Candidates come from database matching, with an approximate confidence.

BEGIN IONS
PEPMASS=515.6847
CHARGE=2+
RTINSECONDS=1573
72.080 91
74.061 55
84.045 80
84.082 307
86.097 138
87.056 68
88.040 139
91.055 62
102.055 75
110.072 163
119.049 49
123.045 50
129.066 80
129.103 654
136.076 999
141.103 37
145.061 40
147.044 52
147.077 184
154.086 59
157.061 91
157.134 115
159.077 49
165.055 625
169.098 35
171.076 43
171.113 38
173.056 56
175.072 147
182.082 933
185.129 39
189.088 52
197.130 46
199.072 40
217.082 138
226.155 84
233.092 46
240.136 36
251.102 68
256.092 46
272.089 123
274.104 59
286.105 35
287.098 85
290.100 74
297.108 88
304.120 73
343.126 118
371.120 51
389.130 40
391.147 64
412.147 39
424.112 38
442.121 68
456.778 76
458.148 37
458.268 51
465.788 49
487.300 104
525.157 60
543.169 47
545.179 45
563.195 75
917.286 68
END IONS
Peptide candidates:
1. SSDTGDNGDY [99%]
Theoretical neutral mass: 1029.3523 Da
Precursor error: +2.5 ppm
Bond coverage: 6 of 9
Source protein: Insulin receptor substrate 2 (IRS2, Q9Y4H2)
Position in protein: 1063-1072
Order not shown by the fragments: G5-D6, N7-G8
Annotation:
ion	m/z
imm T	74.061
imm N	87.056
imm D	88.040
imm Y	136.076
a2	147.077
b2-H2O	157.061
b2	175.072
y1	182.082
internal-DTG-H2O	256.092
b3-H2O	272.089
internal-DTG	274.104
internal-GDN	287.098
b3	290.100
y2	297.108
internal-DTGD	389.130
b4	391.147
b6	563.195

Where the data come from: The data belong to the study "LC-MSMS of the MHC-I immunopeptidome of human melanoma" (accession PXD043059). The origin of the sample is Homo sapiens. Sample details: extract: MHC class I immunoprecipitated peptides. The peptides were measured without protease digestion. The instrument was orbitrap.